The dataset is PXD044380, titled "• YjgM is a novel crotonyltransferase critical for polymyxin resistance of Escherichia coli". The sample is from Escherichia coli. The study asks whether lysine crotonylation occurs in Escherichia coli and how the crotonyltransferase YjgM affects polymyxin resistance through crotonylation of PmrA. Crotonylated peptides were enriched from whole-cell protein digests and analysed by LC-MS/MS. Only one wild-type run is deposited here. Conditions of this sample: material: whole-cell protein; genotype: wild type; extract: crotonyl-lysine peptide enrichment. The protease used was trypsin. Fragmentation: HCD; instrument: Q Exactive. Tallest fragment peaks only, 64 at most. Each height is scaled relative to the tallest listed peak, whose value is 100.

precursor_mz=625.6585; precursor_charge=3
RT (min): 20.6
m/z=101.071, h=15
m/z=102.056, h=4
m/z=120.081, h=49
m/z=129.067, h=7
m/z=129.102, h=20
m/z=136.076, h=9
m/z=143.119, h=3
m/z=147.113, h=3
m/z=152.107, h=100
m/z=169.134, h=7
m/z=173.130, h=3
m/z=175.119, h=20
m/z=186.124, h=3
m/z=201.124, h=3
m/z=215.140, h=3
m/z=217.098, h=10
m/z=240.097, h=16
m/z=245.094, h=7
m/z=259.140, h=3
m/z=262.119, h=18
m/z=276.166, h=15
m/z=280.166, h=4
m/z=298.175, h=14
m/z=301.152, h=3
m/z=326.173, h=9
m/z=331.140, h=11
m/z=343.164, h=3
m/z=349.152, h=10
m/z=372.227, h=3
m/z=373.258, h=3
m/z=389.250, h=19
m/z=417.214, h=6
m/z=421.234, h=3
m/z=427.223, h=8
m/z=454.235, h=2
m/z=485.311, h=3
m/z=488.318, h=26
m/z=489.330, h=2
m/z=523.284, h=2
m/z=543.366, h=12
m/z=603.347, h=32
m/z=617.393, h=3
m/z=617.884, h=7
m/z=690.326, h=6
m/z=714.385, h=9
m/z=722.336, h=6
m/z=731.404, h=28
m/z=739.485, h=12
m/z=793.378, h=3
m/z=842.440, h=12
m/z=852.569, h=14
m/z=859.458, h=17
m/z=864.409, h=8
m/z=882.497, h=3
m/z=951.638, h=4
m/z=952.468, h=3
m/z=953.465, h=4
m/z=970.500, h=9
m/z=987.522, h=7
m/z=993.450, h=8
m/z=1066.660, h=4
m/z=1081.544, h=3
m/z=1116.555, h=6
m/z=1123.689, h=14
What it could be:
1. FNSLTK[Crotonyl]EQQQDVITR [secure, 99%]
Mods: crotonylation on K6
Chemical formula: C81H131N23O28
Explained intensity: 54%
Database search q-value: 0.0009
Protein: Formate acetyltransferase 1 (pflB, P09373)
Location: 740-754
Species: Escherichia coli
Residues whose order the peaks leave open: F1-N2, L4-K6
What each peak is: y(1) = 175.119, y(2) = 276.166, y(3) = 389.250, y(4) = 488.318, y(5) = 603.347, y(6) = 731.404, y(7) = 859.458, y(8) = 987.522, y(9) = 1116.555, b(2) = 262.119, b(3) = 349.152, y(2)-NH3 = 259.140, y(3)-NH3 = 372.227, y(3)-H2O^2 = 186.124, y(6)-NH3 = 714.385, y(7)-NH3 = 842.440, y(7)-H2O^2 = 421.234, y(8)-NH3 = 970.500, b(2)-NH3 = 245.094, b(3)-H2O = 331.140, internal SL-CO = 173.130, internal SL = 201.124, internal LT = 215.140, internal TK[Crotonyl]-H2O = 280.166, internal TK[Crotonyl] = 298.175, internal K[Crotonyl]E = 326.173, internal QDV = 343.164, imm(Q) = 101.071, imm(E) = 102.056, imm(F) = 120.081